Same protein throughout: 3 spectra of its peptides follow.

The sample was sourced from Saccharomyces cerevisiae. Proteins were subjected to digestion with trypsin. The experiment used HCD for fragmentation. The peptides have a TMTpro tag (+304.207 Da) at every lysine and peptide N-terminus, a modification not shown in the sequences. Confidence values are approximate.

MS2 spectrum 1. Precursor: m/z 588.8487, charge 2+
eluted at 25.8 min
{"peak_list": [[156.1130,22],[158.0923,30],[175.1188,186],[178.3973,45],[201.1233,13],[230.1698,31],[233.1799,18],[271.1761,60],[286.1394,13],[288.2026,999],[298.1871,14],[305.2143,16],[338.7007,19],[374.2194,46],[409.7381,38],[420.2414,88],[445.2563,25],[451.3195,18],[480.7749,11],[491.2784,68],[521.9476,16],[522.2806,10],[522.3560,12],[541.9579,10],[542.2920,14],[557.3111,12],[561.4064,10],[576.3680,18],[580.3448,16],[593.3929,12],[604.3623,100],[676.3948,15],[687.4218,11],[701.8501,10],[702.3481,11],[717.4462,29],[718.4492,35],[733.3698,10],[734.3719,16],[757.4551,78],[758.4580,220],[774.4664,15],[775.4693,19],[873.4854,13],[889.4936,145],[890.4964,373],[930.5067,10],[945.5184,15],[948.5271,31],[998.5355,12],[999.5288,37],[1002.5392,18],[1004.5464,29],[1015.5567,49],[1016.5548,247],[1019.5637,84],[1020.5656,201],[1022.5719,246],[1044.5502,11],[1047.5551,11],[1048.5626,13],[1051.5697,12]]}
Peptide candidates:
1. DALLGDIR (confidence 99%)
Matched peaks: 288.2026 y2 | 175.1188 y1 | 889.4936 b6 | 604.3623 b3 | 420.2414 b1 | 757.4551 y7 | 491.2784 b2 | 271.1761 y2-NH3 | 158.0923 y1-NH3 | 717.4462 b4 | 576.3680 a3 | 305.2143 intact tag | 774.4664 b5 | 286.1394 internal LGD

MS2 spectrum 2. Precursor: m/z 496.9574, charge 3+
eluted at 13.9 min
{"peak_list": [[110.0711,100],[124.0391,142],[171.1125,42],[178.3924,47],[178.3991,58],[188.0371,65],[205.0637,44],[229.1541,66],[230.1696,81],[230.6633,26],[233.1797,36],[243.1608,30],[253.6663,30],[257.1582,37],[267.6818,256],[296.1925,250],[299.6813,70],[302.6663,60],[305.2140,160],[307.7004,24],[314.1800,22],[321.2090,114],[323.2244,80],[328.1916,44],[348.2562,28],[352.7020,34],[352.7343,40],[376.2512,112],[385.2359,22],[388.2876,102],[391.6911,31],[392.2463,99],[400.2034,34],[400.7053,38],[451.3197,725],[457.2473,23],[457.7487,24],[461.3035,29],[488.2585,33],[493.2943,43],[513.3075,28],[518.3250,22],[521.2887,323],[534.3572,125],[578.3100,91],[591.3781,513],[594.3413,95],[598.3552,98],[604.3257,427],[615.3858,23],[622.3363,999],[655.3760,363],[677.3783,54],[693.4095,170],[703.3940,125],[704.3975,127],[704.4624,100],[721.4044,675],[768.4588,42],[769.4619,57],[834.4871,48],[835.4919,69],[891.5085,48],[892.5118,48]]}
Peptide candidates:
1. SETVLGM[+15.9949]K (confidence 99%)
Matched peaks: 622.3363 b3 | 451.3197 y1 | 721.4044 b4 | 591.3781 y3-CH4SO | 604.3257 b3-H2O | 655.3760 y3 | 521.2887 b2 | 267.6818 y2-CH4SO²⁺ | 296.1925 y3-CH4SO²⁺ | 693.4095 a4 | 305.2140 intact tag | 534.3572 y2-CH4SO | 703.3940 b4-H2O | 704.4624 y4-CH4SO | 392.2463 b1 | 598.3552 y2 | 594.3413 a3 | 299.6813 y2²⁺ | 892.5118 b6+i | 834.4871 b5 | 891.5085 b6 | 205.0637 internal GM[+15.9949] | 328.1916 y3²⁺ | 493.2943 a2 | 768.4588 y4 | 171.1125 internal LG

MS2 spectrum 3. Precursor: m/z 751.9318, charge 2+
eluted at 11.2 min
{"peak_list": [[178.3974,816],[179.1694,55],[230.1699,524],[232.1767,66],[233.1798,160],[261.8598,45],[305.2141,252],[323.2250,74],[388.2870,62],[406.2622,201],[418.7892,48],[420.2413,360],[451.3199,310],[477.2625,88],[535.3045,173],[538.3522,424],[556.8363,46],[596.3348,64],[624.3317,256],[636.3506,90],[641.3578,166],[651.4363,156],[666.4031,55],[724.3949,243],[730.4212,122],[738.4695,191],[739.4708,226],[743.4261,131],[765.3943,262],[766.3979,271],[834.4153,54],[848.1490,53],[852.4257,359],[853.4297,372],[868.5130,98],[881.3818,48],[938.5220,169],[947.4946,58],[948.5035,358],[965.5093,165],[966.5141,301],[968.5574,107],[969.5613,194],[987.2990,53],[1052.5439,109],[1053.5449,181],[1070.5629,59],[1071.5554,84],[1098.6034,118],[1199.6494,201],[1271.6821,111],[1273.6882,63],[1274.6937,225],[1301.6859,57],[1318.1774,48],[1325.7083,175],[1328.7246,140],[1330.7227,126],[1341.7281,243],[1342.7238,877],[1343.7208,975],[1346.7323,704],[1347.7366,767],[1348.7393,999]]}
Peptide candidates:
1. TETESISK (confidence 99%)
Matched peaks: 538.3522 y2 | 853.4297 b5+i | 852.4257 b5 | 451.3199 y1 | 765.3943 b4 | 305.2141 intact tag | 406.2622 b1 | 738.4695 y4 | 535.3045 b2 | 965.5093 b6 | 651.4363 y3 | 1052.5439 b7 | 968.5574 y6 | 636.3506 b3 | 947.4946 b6-H2O | 834.4153 b5-H2O

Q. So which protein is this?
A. Verprolin (VRP1, P37370).

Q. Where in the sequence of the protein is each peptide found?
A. DALLGDIR (32-39), SETVLGMK (596-603), TETESISK (691-698).

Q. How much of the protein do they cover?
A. That is 24 of 817 residues, so 3%.